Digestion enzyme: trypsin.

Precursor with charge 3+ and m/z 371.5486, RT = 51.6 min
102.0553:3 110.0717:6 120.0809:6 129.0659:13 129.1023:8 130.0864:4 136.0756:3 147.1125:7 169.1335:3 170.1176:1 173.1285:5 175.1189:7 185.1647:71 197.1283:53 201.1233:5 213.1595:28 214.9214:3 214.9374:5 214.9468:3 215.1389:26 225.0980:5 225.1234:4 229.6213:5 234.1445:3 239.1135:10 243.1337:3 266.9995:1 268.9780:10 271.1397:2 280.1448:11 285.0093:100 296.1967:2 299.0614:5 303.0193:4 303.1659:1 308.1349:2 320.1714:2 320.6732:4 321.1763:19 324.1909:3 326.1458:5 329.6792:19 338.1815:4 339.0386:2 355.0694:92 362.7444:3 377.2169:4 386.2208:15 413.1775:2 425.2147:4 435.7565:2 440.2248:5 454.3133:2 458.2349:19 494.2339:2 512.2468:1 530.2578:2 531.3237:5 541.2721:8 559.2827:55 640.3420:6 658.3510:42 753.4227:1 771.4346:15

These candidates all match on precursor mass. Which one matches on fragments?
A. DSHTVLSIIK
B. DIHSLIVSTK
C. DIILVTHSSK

Selected: C, DIILVTHSSK. Matched b and y ions: 1 for A, 1 for B and 11 for C.

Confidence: 0.99
Ion assignments:
mz,ion
559.2827,y5
658.3510,y6
321.1763,y3
329.6792,y6^2
458.2349,y4
386.2208,y7^2
771.4346,y7
280.1448,y5^2
541.2721,y5-18
129.1023,y1-18
147.1125,y1
110.0717,imm H
640.3420,y6-18
201.1233,a2
326.1458,int THS
440.2248,y4-18
229.6213,y4^2
130.0864,y1-17
425.2147,int VTHS
338.1815,int VTH
377.2169,y7-18^2
320.6732,y6-18^2
324.1909,b3-18
234.1445,y2
308.1349,int THS-18
413.1775,int THSS
271.1397,y5-18^2
320.1714,int VTH-18
753.4227,y7-18
303.1659,y3-18